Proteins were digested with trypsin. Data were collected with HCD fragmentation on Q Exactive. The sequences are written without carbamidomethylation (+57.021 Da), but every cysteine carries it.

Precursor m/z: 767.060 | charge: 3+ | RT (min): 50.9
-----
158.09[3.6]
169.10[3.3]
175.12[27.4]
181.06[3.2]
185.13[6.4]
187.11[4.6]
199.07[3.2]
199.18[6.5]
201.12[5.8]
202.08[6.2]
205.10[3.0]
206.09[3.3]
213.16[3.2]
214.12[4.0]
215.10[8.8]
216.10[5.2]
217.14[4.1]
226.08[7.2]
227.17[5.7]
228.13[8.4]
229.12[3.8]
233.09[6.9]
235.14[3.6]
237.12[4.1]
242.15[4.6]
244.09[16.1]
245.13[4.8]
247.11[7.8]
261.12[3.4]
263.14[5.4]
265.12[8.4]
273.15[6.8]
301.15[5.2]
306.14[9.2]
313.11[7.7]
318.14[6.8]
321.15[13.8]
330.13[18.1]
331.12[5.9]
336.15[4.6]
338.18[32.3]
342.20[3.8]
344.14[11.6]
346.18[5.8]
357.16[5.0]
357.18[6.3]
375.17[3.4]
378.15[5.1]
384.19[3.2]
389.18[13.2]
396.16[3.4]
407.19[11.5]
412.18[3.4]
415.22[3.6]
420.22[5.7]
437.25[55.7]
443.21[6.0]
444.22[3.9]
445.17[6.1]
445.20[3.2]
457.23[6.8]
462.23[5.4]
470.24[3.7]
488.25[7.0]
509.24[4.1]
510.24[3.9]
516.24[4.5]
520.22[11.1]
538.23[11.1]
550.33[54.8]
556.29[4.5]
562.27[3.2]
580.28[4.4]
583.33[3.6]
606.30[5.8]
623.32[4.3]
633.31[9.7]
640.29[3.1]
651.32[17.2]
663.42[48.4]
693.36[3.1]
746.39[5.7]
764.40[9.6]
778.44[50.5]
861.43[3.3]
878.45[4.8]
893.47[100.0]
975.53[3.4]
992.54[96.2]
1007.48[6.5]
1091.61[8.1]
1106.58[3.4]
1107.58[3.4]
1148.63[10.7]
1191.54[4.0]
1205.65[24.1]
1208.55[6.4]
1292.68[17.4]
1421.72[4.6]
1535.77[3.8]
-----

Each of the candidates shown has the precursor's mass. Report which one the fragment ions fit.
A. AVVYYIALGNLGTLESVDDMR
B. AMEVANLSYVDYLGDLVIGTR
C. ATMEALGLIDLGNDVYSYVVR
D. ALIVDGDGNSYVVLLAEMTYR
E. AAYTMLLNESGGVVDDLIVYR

E - AAYTMLLNESGGVVDDLIVYR. Count the b and y ions that match: 2 for A, 1 for B, 1 for C, 3 for D and 21 for E.

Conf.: 0.99
Explained peaks: 158.09 [y1-NH3], 175.12 [y1], 187.11 [int. VD-CO], 199.18 [int. LL-CO], 201.12 [int. DL-CO], 202.08 [int. SGG], 205.10 [int. TM-CO], 213.16 [int. IV], 214.12 [int. GGV], 215.10 [int. VD], 216.10 [int. NE-CO], 217.14 [int. ML-CO], 226.08 [int. NE-H2O], 227.17 [int. LL], 228.13 [int. LN], 229.12 [int. DL], 233.09 [int. TM], 235.14 [int. VY-CO], 237.12 [int. YT-CO], 244.09 [int. NE], 245.13 [int. ML], 247.11 [int. YT-H2O], 263.14 [int. VY], 265.12 [int. YT], 301.15 [int. SGGV], 306.14 [b3], 313.11 [int. NES-H2O], 318.14 [int. AYT-H2O], 321.15 [y2-NH3], 330.13 [int. VDD], 331.12 [int. NES], 336.15 [int. AYT], 338.18 [y2], 342.20 [int. DLI], 344.14 [int. DDL], 346.18 [int. TML], 357.18 [int. LNE], 378.15 [int. YTM-H2O], 389.18 [b4-H2O], 396.16 [int. YTM], 407.19 [b4], 420.22 [y3-NH3], 437.25 [y3], 443.21 [int. VDDL], 457.23 [int. DDLI], 509.24 [int. YTML], 510.24 [a5], 520.22 [b5-H2O], 538.23 [b5], 550.33 [y4], 623.32 [a6], 633.31 [b6-H2O], 651.32 [b6], 663.42 [y5], 746.39 [b7-H2O], 764.40 [b7], 778.44 [y6], 893.47 [y7], 992.54 [y8], 1007.48 [b9], 1091.61 [y9], 1148.63 [y10], 1191.54 [b12-NH3], 1205.65 [y11], 1208.55 [b12], 1292.68 [y12], 1421.72 [y13], 1535.77 [y14]